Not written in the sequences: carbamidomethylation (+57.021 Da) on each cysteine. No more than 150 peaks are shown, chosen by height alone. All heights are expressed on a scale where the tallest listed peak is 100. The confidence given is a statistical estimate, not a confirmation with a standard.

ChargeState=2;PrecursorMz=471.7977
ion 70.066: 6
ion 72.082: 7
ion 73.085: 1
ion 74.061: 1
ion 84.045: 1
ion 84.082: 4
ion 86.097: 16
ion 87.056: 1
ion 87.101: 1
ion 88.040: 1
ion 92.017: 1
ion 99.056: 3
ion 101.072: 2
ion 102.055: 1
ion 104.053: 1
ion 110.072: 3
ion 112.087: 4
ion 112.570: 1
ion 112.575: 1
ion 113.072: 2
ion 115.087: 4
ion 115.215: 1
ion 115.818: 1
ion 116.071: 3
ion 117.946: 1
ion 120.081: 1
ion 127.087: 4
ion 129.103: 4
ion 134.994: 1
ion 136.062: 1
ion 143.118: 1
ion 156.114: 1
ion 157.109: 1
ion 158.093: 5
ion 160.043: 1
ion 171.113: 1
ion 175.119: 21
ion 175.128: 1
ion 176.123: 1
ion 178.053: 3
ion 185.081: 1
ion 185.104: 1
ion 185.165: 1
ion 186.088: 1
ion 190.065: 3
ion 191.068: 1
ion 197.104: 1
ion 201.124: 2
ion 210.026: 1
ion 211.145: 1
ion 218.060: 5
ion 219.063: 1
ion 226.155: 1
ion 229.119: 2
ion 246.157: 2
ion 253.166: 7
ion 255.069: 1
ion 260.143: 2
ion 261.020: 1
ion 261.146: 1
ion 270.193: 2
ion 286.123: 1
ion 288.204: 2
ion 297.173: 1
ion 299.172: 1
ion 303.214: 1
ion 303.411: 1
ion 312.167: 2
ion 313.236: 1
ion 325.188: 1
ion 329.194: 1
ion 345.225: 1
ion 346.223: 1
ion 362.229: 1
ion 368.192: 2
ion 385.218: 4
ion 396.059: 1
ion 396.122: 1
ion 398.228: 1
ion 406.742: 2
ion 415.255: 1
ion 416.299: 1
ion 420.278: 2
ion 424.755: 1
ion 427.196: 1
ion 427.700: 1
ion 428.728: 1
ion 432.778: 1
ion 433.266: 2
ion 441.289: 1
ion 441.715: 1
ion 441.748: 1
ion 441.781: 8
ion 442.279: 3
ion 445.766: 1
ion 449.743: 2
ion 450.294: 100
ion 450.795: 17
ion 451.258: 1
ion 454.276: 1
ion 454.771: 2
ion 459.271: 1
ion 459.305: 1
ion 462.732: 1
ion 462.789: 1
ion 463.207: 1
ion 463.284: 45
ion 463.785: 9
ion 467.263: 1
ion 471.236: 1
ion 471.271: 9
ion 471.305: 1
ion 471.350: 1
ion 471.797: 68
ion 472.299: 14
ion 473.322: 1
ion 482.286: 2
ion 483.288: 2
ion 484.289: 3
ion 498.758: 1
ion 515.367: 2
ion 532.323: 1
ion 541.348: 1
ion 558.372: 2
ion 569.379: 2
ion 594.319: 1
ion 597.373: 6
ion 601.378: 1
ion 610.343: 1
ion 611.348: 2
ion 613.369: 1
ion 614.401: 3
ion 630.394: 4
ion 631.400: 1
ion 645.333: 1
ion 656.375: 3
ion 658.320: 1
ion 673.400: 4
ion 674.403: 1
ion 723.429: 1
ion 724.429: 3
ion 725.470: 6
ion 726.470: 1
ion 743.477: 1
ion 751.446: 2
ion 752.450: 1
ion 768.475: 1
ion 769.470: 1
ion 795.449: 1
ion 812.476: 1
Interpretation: LRDVLK[+43.0058]R, high
Elemental formula: C40H75N15O11
Calculated monoisotopic mass: 941.5770 Da
Error: +4.0 ppm
Intensity explained: 46%
Bond coverage: 6 of 6
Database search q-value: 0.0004
Observed mass: 941.581 Da
Residues whose order the peaks leave open: none
Fragment matches: imm(V) 72.082 | imm(V) 13C 73.085 | imm(L/I) 86.097 | imm(L/I) 13C 87.101 | imm(D) 88.040 | imm(R-NH3) 112.087 | y1-H2O 157.109 | y1-NH3 158.093 | y1 175.119 | y1 13C 176.123 | b2-NH3 253.166 | b2 270.193 | y2-NH3 329.194 | y2 346.223 | b3-NH3 368.192 | b3 385.218 | y6-NH3++ 406.742 | y6++ 415.255 | y3 459.305 | precursor-H2O++ 462.789 | precursor-NH3++ 463.284 | precursor-NH3++ 13C 463.785 | b4-NH3 467.263 | precursor++ 471.797 | precursor++ 13C 472.299 | b4 484.289 | y4-NH3 541.348 | y4 558.372 | a5 569.379 | b5 597.373 | y5-NH3 656.375 | y5 673.400 | y5 13C 674.403 | b6-NH3 751.446 | b6-NH3 13C 752.450 | b6 768.475 | y6-NH3 812.476

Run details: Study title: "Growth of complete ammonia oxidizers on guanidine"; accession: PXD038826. The biological source of the sample is Candidatus Nitrospira inopinata. Peptides were generated by digestion with trypsin. The fragmentation method was HCD, and the measurements were made on Q Exactive HF.